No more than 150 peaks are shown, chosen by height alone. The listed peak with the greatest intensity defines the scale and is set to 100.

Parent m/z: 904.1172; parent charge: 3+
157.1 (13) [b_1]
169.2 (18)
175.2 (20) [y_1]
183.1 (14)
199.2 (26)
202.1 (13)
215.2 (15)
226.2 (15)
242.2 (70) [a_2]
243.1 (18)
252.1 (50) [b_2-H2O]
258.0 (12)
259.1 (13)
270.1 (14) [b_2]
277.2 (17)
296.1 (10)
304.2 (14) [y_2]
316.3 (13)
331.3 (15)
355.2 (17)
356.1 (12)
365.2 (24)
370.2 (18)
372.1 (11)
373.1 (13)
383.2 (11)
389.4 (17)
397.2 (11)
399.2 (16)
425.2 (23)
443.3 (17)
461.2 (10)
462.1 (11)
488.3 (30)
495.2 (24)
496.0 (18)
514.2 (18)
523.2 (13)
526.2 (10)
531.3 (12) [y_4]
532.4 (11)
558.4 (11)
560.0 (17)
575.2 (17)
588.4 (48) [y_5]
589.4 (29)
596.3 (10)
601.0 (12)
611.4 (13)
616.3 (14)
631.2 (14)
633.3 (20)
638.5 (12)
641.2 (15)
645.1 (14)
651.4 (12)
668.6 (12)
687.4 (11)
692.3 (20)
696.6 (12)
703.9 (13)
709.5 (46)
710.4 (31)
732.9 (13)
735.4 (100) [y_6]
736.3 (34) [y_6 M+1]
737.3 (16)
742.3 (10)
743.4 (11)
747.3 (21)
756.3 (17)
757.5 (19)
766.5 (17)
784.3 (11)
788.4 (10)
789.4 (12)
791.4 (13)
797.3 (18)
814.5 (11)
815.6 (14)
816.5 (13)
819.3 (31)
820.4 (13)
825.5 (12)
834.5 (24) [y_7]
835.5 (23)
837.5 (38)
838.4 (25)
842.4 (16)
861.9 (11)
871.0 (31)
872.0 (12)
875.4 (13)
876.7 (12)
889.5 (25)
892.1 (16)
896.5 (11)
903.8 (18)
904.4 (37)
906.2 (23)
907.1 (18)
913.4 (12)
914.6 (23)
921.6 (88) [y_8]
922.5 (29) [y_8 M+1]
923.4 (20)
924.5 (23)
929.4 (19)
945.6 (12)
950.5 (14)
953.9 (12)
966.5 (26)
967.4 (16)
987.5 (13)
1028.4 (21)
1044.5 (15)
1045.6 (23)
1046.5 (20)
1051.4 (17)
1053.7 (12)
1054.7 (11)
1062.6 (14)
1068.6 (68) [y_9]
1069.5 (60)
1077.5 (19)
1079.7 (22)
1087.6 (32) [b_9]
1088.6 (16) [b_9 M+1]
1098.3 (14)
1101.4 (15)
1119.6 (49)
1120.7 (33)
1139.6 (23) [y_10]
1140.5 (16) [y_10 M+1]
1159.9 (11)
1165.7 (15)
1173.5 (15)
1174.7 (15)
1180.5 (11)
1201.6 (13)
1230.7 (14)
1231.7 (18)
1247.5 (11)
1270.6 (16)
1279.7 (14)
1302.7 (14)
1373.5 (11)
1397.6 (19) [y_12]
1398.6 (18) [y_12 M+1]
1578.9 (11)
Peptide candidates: {"[Acetyl]-NLPQYVSNELLEEAFSVFGQVER": "85%", "anything else": "15%"}
Formula: C122H184N30O40
Mass error: +0.4 ppm
Matched intensity: 24%
Bond coverage: 13 of 22
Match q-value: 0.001

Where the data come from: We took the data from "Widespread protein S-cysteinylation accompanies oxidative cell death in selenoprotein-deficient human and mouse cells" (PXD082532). The study covers Homo sapiens and Mus musculus. Proteolysis: trypsin. Note that the data were acquired on Orbitrap Fusion Lumos with HCD fragmentation. Fragments were measured at unit resolution, so match them within 0.5 m/z.